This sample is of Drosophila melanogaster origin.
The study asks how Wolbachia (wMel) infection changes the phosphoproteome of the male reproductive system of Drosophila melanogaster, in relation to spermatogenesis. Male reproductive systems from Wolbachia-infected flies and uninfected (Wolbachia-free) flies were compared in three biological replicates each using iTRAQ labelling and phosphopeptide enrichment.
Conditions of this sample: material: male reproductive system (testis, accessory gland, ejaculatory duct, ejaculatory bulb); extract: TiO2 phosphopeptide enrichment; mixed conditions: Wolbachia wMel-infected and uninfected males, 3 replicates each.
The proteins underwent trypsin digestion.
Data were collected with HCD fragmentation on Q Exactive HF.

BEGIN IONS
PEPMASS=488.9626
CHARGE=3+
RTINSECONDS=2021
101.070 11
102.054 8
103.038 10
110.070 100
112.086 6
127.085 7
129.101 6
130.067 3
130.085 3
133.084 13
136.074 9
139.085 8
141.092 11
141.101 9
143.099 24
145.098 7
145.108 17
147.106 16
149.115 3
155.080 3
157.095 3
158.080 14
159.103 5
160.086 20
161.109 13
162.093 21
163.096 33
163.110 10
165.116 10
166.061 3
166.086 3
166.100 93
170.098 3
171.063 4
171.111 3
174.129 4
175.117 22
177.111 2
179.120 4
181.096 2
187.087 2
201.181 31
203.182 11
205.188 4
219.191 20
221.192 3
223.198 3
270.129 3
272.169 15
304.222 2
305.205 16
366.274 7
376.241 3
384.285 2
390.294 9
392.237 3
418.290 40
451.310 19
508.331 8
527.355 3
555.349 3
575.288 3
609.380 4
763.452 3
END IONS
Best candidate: [iTRAQ8plex]-IHFGPTGK[iTRAQ8plex]
Match confidence: 99%
Mods: an iTRAQ 8-plex tag on the N-terminus and an iTRAQ 8-plex tag on K8 | Monoisotopic mass: 1463.8710 Da | Explained intensity: 25% | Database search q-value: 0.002 | Precursor neutral mass: 1463.866 Da
What each peak is:
| m/z | ion |
|---|---|
| 110.070 | H immonium |
| 390.294 | a1+ |
| 418.290 | b1+ |
| 451.310 | y1+ |
| 508.331 | y2+ |
| 527.355 | a2+ |
| 555.349 | b2+ |
| 609.380 | y3+ |
| 763.452 | y5+ |